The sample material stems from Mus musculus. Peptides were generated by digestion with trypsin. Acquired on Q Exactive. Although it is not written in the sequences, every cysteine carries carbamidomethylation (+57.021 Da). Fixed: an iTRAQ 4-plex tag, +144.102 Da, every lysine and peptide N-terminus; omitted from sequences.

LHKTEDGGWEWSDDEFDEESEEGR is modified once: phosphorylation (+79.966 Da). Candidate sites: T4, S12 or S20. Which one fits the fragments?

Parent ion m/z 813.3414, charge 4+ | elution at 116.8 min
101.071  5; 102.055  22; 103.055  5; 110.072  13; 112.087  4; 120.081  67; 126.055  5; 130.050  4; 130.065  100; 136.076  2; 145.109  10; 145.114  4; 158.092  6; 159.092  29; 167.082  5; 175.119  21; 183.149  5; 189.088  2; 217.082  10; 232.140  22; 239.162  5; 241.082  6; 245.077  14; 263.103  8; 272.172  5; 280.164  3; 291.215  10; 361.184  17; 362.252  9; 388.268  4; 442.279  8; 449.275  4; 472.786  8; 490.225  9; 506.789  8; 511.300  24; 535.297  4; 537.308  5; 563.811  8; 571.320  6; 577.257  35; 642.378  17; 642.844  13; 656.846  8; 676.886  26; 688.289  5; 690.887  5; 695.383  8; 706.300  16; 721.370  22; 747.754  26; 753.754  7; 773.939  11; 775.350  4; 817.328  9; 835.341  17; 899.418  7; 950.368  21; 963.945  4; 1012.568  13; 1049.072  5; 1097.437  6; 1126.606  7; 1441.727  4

The answer is S12, corresponding to LHKTEDGGWEWS(ph)DDEFDEESEEGR. What is seen for b6^2+ at 506.789, b10^2+ at 721.370 and b6 at 1012.568 fits S12 and does not fit T4. The site that agrees with y5 at 577.257, y7 at 835.341 and y8 at 950.368 is S12 and not S20.

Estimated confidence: confident, 99%
Peak annotations: y1 +R 175.119, y2 +G 232.140, y3 +E 361.184, y4 +E 490.225, y5 +S 577.257, y6 +E 706.300, y7 +E 835.341, y8 +D 950.368, y9 +F 1097.437, b5^2+ 449.275, b6 +D 1012.568, b6^2+ 506.789, b7^2+ +G 535.297, b8 +G 1126.606, b8^2+ 563.811, b9^2+ +W 656.846, b10 +E 1441.727, b10^2+ 721.370, y1-NH3 158.092, y6-H2O 688.289, y7-H2O 817.328, b14-H3PO4^2+ 963.945, int(ES-CO) 189.088, int(ES) 217.082, int(ED) 245.077, int(FD) 263.103, imm. E 102.055, imm. H 110.072, imm. R-NH3 112.087, imm. F 120.081, imm. W 159.092, intact tag 145.109